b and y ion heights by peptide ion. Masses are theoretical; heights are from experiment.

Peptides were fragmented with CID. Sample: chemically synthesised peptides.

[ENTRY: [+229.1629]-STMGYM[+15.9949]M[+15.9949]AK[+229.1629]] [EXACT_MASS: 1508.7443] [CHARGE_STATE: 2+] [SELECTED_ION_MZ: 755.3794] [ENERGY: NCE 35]
Mass | Abund | label
----- | ----- | -----
317.202 | 333 | b1
376.276 | 999 | y1
418.250 | 666 | b2
447.313 | 333 | y2
549.290 | 999 | b3
594.348 | 333 | y3
606.312 | 666 | b4
769.375 | 666 | b5
961.468 | 999 | y6
1092.509 | 333 | y7
1134.483 | 666 | b8
1193.557 | 333 | y8

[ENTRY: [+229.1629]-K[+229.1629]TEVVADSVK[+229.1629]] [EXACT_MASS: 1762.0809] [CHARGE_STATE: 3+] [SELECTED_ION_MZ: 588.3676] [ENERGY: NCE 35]
Mass | Abund | label
----- | ----- | -----
294.218 | 61 | b1++
344.742 | 143 | b2++
374.724 | 82 | y5++
376.276 | 795 | y1
409.263 | 816 | b3++
424.258 | 41 | y6++
458.797 | 571 | b4++
473.792 | 224 | y7++
475.344 | 469 | y2
508.331 | 673 | b5++
538.313 | 326 | y8++
543.850 | 836 | b6++
562.376 | 999 | y3
601.363 | 836 | b7++
644.879 | 347 | b8++
677.403 | 469 | y4
688.476 | 61 | b2
694.414 | 245 | b9++
748.440 | 510 | y5
817.518 | 143 | b3
847.509 | 265 | y6
916.587 | 41 | b4
946.577 | 163 | y7
1015.655 | 41 | b5
1176.667 | 20 | y9
1201.719 | 61 | b7

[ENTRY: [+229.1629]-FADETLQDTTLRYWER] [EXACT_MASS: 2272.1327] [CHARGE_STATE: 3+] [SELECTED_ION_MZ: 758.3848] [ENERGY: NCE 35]
Mass | Abund | label
----- | ----- | -----
377.239 | 40 | b1
448.276 | 20 | b2
461.748 | 20 | y6++
490.241 | 20 | y3
563.303 | 999 | b3
620.309 | 30 | y9++
653.304 | 70 | y4
684.339 | 30 | y10++
692.345 | 100 | b4
740.881 | 50 | y11++
791.405 | 130 | y12++
793.393 | 120 | b5
810.925 | 70 | b12++
855.926 | 190 | y13++
892.457 | 60 | b13++
906.477 | 90 | b6
913.439 | 40 | y14++
948.958 | 110 | y15++
985.497 | 90 | b14++
1023.537 | 40 | y7
1034.536 | 40 | b7
1050.018 | 509 | b15++
1124.585 | 20 | y8
1149.562 | 230 | b8
1351.658 | 20 | b10

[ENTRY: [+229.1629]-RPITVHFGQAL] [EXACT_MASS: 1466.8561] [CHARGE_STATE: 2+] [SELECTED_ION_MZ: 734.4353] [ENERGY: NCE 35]
Mass | Abund | label
----- | ----- | -----
386.271 | 90 | b1
467.295 | 280 | b6++
535.287 | 50 | y5
540.829 | 230 | b7++
541.803 | 10 | y10++
569.340 | 170 | b8++
596.408 | 50 | b3
633.369 | 999 | b9++
668.888 | 789 | b10++
672.346 | 130 | y6
697.456 | 30 | b4
771.415 | 20 | y7
796.524 | 130 | b5
872.462 | 30 | y8
933.583 | 240 | b6
1080.652 | 30 | b7
1082.599 | 110 | y10
1137.673 | 30 | b8